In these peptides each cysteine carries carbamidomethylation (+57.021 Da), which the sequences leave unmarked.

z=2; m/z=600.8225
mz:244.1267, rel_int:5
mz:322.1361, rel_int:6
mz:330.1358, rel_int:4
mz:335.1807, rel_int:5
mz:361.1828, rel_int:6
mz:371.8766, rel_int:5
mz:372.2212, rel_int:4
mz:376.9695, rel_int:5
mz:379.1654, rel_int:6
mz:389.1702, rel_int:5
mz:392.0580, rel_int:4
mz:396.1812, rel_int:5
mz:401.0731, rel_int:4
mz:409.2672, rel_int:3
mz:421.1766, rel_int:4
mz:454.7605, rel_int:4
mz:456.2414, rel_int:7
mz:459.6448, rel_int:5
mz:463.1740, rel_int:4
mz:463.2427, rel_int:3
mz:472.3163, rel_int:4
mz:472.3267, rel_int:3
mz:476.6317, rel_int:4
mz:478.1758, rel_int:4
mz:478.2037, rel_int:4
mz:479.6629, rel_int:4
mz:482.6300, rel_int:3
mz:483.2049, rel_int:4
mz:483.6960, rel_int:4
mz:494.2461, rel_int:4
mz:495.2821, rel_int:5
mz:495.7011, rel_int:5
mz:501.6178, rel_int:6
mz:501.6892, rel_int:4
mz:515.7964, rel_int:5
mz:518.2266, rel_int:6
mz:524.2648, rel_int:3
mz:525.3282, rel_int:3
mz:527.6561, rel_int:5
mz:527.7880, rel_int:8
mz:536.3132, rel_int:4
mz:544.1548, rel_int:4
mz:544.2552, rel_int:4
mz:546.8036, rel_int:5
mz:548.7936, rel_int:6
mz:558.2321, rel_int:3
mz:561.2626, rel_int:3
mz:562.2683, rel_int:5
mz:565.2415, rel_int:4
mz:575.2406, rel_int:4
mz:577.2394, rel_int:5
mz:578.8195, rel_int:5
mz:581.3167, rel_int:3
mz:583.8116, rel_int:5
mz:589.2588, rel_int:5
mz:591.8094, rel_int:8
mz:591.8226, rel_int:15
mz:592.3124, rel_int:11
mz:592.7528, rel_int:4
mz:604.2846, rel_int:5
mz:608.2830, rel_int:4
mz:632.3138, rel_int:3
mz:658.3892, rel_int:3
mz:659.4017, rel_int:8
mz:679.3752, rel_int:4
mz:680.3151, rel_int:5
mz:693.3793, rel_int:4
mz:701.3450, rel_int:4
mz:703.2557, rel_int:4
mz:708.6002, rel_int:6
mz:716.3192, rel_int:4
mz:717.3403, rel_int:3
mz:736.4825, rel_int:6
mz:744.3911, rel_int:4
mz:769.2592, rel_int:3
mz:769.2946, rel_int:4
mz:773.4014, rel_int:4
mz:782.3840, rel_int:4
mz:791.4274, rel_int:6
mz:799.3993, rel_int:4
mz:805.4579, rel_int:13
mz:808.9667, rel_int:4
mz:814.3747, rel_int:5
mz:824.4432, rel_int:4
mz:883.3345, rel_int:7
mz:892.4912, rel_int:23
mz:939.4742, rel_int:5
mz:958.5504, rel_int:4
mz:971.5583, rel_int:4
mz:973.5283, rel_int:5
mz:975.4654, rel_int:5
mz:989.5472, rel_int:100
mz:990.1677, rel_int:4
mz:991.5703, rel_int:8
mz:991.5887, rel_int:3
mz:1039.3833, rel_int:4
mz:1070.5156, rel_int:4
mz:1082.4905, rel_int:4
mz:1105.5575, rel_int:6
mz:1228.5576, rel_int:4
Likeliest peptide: QT[-18.0106]PSFWILAR (prob. 0.25)
Neutral mass: 1199.630 Da
Ions assigned:
b_4-NH3: 379.1654
b_4: 396.1812
y_4: 472.3267
y_8^2: 495.2821
y_9-H2O^2: 527.7880
prec-H2O^2: 591.8226
prec-NH3^2: 592.3124
y_5: 658.3892
y_6: 805.4579
y_7: 892.4912
y_8-H2O: 971.5583
y_8: 989.5472

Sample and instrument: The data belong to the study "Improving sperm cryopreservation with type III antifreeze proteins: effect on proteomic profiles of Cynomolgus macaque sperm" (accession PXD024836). Experimental condition: organism: Macaca fascicularis; material: sperm. Digestion of the proteins employed trypsin. Measurements were performed with timsTOF Pro as the instrument.